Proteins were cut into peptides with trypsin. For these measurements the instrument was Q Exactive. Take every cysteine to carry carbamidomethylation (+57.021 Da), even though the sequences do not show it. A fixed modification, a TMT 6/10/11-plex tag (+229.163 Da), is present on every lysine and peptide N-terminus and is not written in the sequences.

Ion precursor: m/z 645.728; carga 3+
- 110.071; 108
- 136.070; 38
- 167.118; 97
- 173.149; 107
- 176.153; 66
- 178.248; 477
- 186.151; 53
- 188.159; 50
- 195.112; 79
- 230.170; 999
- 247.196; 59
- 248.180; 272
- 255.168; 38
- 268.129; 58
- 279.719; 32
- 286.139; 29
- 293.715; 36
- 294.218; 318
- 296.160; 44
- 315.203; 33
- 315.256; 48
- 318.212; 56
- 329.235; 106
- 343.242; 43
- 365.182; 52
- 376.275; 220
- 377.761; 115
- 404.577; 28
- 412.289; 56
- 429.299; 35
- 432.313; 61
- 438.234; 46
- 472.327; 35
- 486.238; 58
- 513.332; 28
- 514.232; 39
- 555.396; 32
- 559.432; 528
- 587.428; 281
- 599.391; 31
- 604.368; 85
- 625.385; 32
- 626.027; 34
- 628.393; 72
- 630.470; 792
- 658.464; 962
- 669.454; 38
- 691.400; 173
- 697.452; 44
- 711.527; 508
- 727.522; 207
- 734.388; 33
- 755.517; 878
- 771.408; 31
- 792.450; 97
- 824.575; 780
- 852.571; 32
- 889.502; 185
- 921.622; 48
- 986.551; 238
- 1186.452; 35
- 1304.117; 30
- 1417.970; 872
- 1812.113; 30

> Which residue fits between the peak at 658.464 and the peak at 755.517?
Delta = 97.053; match: proline (P) (residue mass 97.053).

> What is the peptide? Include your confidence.
KAPPPPPTSMPK (0.99)

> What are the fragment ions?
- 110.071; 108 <n/a>
- 136.070; 38 <n/a>
- 167.118; 97 <PP-28 internal>
- 173.149; 107 <n/a>
- 176.153; 66 <n/a>
- 178.248; 477 <n/a>
- 186.151; 53 <n/a>
- 188.159; 50 <n/a>
- 195.112; 79 <PP internal>
- 230.170; 999 <tag ion>
- 247.196; 59 <n/a>
- 248.180; 272 <n/a>
- 255.168; 38 <n/a>
- 268.129; 58 <PTS-18 internal>
- 279.719; 32 <n/a>
- 286.139; 29 <PTS internal>
- 293.715; 36 <n/a>
- 294.218; 318 <b1^2>
- 296.160; 44 <PPT internal>
- 315.203; 33 <n/a>
- 315.256; 48 <n/a>
- 318.212; 56 <n/a>
- 329.235; 106 <n/a>
- 343.242; 43 <n/a>
- 365.182; 52 <n/a>
- 376.275; 220 <y1>
- 377.761; 115 <n/a>
- 404.577; 28 <n/a>
- 412.289; 56 <n/a>
- 429.299; 35 <n/a>
- 432.313; 61 <n/a>
- 438.234; 46 <n/a>
- 472.327; 35 <n/a>
- 486.238; 58 <n/a>
- 513.332; 28 <n/a>
- 514.232; 39 <PPTSM internal>
- 555.396; 32 <n/a>
- 559.432; 528 <a1>
- 587.428; 281 <b1>
- 599.391; 31 <n/a>
- 604.368; 85 <y3>
- 625.385; 32 <n/a>
- 626.027; 34 <n/a>
- 628.393; 72 <n/a>
- 630.470; 792 <a2>
- 658.464; 962 <b2>
- 669.454; 38 <n/a>
- 691.400; 173 <y4>
- 697.452; 44 <n/a>
- 711.527; 508 <n/a>
- 727.522; 207 <a3>
- 734.388; 33 <n/a>
- 755.517; 878 <b3>
- 771.408; 31 <n/a>
- 792.450; 97 <y5>
- 824.575; 780 <a4>
- 852.571; 32 <b4>
- 889.502; 185 <y6>
- 921.622; 48 <n/a>
- 986.551; 238 <y7>
- 1186.452; 35 <n/a>
- 1304.117; 30 <n/a>
- 1417.970; 872 <n/a>
- 1812.113; 30 <n/a>

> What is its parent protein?
Protein transport protein Sec16A (SEC16A, O15027), residues 2151 to 2162.

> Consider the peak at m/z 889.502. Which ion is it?
Assignment for m/z 889.502: y6, i.e. the last 6 residues (PTSMPK), charge 1+.

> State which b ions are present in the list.
b1, b2, b3 and b4.

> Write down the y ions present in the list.
y1, y3, y4, y5, y6 and y7.